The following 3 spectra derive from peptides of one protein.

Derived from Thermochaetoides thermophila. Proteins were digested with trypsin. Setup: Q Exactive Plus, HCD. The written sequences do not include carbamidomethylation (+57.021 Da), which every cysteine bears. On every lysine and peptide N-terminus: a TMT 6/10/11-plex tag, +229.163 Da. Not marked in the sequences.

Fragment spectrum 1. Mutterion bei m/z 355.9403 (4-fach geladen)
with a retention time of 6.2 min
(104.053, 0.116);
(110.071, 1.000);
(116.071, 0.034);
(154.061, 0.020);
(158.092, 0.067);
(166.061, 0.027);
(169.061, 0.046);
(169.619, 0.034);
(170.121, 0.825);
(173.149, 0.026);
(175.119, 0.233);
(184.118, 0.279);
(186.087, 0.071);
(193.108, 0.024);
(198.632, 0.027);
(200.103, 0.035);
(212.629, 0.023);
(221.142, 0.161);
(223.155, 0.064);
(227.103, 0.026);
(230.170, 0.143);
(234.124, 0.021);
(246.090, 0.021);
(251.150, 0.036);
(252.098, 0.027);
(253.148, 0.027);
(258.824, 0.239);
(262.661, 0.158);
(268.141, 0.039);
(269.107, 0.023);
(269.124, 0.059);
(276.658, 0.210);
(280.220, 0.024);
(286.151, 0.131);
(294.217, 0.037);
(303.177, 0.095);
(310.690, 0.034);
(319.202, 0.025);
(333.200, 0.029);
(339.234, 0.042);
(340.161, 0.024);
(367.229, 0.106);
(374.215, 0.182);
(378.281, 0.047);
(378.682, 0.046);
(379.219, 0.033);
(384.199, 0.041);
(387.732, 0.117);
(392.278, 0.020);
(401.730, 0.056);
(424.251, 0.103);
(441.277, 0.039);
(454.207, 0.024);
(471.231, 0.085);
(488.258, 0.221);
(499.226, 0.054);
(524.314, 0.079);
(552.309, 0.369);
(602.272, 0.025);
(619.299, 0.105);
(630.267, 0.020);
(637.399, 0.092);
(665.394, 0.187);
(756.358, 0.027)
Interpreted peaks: {"y1": 175.119, "y2": 303.177, "y3": 374.215, "y4": 488.258, "y5": 619.299, "y6": 756.358, "y6++": 378.682, "b1": 367.229, "b1++": 184.118, "b2": 424.251, "b2++": 212.629, "b3": 552.309, "b3++": 276.658, "b4": 665.394, "b4++": 333.200, "b5++": 401.730, "y1-NH3": 158.092, "y2-NH3": 286.151, "y4-NH3": 471.231, "y5-NH3": 602.272, "a1": 339.234, "a3": 524.314, "a4": 637.399, "internal GQ": 186.087, "internal AQ": 200.103, "internal LH-CO": 223.155, "internal MN": 246.090, "internal LH": 251.150, "internal HM": 269.107, "imm M": 104.053, "imm H": 110.071, "whole tag": 230.170}
Candidates, best first:
- HGQLHMNAQR | high, 99%

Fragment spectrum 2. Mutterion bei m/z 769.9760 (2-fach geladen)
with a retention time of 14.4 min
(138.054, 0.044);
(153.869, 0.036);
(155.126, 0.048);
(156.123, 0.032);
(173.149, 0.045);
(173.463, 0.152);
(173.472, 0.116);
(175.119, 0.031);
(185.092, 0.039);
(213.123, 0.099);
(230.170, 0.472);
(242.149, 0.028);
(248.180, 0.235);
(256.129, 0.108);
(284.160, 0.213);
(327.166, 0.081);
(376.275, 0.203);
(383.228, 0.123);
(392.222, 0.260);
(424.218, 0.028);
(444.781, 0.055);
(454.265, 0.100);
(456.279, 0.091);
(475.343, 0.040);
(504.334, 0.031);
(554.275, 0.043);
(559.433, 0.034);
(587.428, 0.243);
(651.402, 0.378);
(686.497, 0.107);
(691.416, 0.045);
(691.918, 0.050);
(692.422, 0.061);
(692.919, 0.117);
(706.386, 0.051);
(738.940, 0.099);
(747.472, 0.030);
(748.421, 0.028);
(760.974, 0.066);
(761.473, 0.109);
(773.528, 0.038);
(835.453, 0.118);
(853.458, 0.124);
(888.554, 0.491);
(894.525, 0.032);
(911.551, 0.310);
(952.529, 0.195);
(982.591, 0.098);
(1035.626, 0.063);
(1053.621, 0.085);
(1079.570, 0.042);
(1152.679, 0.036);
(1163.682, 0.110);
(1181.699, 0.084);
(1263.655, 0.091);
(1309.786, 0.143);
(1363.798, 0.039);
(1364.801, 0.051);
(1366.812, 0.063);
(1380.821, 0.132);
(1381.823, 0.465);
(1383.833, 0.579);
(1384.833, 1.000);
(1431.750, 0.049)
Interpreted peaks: {"y1": 376.275, "y2": 504.334, "y3": 651.402, "y5": 853.458, "y6": 952.529, "b1": 587.428, "b2": 686.497, "b3": 773.528, "b4": 888.554, "b4++": 444.781, "b5": 1035.626, "b6": 1163.682, "y4-H2O": 748.421, "y5-H2O": 835.453, "a1": 559.433, "precursor-H2O++": 760.974, "whole tag": 230.170, "precursor-H2O++ isotope": 761.473}
Candidates, best first:
- KVSDFQK | high, 99%

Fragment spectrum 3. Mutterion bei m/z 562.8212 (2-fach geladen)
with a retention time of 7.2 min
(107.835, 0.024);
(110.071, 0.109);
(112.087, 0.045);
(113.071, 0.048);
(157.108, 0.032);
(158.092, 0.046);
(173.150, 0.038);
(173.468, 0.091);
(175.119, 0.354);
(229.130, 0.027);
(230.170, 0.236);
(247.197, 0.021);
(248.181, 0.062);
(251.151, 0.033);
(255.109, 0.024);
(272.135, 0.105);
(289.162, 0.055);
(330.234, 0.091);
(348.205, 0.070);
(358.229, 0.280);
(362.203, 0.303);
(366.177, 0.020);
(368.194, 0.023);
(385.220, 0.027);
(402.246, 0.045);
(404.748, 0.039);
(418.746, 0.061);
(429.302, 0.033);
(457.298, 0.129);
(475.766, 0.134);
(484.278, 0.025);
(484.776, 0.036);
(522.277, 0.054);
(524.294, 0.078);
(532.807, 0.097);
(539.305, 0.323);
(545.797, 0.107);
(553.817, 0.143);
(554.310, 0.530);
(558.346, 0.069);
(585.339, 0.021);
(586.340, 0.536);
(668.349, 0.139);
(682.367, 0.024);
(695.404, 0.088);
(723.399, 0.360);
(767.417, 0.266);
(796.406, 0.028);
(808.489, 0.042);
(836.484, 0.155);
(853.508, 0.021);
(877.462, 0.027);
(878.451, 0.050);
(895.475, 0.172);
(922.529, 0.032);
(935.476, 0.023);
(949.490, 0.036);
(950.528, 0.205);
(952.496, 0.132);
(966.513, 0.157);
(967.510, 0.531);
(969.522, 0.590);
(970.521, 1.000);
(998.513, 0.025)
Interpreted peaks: {"y1": 175.119, "y2": 289.162, "y3": 402.246, "y4": 539.305, "y5": 668.349, "y6": 767.417, "b1": 358.229, "b2": 457.298, "b3": 586.340, "b4": 723.399, "b4++": 362.203, "b5": 836.484, "b5++": 418.746, "b6": 950.528, "b6++": 475.766, "y1-H2O": 157.108, "y1-NH3": 158.092, "y2-NH3": 272.135, "y3-NH3": 385.220, "y4-NH3": 522.277, "a1": 330.234, "a2": 429.302, "a3": 558.346, "a4": 695.404, "a5": 808.489, "a6": 922.529, "precursor-H2O++": 553.817, "precursor-NH3++": 554.310, "internal HL": 251.151, "internal VEH": 366.177, "imm H": 110.071, "imm R-NH3": 112.087, "whole tag": 230.170}
Candidates, best first:
- QVEHLNR | high, 99%

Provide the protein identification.
UTP--glucose-1-phosphate uridylyltransferase (CTHT_0053750, G0SBJ0, Chaetomium thermophilum).

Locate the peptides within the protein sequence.
QVEHLNR (241-247), HGQLHMNAQR (508-517), KVSDFQK (532-538).

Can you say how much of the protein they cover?
24 out of 602 residues (4%).